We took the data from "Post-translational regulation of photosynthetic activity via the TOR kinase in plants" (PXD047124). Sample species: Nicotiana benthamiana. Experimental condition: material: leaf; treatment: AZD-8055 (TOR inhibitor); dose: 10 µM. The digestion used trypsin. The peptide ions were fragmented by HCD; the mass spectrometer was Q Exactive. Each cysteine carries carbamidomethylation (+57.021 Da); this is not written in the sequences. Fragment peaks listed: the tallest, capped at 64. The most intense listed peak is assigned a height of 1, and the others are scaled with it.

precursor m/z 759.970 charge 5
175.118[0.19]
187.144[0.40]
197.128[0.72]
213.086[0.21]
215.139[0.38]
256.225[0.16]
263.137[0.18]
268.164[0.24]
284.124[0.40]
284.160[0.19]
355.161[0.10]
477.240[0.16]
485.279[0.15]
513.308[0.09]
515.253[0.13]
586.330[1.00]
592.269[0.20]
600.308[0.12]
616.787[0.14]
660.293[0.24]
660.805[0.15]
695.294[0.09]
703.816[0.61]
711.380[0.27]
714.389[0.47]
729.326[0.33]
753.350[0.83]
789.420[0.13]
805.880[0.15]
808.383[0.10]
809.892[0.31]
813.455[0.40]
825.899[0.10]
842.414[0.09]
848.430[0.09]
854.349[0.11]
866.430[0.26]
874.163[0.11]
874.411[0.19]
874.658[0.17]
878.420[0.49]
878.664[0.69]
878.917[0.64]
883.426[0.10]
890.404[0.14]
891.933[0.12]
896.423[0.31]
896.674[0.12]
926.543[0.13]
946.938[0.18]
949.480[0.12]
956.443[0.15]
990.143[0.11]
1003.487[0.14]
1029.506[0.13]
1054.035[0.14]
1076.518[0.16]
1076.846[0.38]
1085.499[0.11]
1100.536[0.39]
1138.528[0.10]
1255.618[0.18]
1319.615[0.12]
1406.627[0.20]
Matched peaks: 175.118 y1 +R | 477.240 y4 +QSS | 592.269 y5 +D | 729.326 y6 +H | 842.414 y7 +L | 956.443 y8 +N | 1085.499 y9 +E | 616.787 y10^2 +F | 1319.615 y11 +S | 660.293 y11^2 | 1406.627 y12 +S | 703.816 y12^2 | 753.350 y13^2 +V | 809.892 y14^2 +I | 866.430 y15^2 +L | 1076.518 y27^3 | 1138.528 y29^3 +DA | 215.139 b2 +IT | 695.294 y12-17^2 | 197.128 b2-18 | 268.164 b3-18 | 187.144 a2 | 284.124 internal-APD | 355.161 internal-APDA | 1076.846 y27^3 iso1
What it could be:
1. ITAPDAPYDDEKMKDVFQLIVSSFENLHDQSSR [99%]
PTMs: none; Chemical formula: C166H255N43O57S; Monoisotopic mass: 3794.8098 Da; Matched intensity: 44%; Cleavages seen: 16 of 32; Neutral mass: 3794.814 Da